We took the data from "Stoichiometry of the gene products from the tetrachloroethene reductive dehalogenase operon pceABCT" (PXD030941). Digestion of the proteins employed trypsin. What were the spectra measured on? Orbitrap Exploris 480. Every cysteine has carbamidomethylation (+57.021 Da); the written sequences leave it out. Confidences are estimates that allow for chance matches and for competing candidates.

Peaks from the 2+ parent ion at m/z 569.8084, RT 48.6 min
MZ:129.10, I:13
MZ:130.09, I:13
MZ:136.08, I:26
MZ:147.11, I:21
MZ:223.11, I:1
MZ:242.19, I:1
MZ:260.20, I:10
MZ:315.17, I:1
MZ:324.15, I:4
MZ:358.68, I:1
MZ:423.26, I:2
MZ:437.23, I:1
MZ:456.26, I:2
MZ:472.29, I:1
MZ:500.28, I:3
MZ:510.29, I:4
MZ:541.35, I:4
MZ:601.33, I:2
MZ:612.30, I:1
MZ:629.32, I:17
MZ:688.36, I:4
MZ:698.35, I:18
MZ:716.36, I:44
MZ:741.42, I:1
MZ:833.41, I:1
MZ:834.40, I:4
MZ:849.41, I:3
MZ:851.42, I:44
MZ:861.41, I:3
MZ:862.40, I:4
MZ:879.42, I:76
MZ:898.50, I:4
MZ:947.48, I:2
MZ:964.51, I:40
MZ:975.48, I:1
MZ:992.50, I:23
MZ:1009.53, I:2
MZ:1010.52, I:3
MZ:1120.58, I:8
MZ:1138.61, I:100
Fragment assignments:
147.11 y1 +K
260.20 y2 +I
423.26 y3 +Y
510.29 y4 +S
500.28 b4
629.32 b5 +E
315.17 b5(2+)
716.36 b6 +S
358.68 b6(2+)
879.42 b7 +Y
992.50 b8 +I
129.10 y1-18
130.09 y1-17
242.19 y2-18
612.30 b5-17
698.35 b6-18
861.41 b7-18
862.40 b7-17
975.48 b8-17
472.29 a4
601.33 a5
688.36 a6
851.42 a7
964.51 a8
1138.61 parent
136.08 imm Y
Call: RETLESYIK
Assignment confidence: firm
PTMs: none
Formula: C50H83N13O17
Precursor error: -0.7 ppm
Explained intensity: 92%
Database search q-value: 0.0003
Measured neutral mass: 1137.602 Da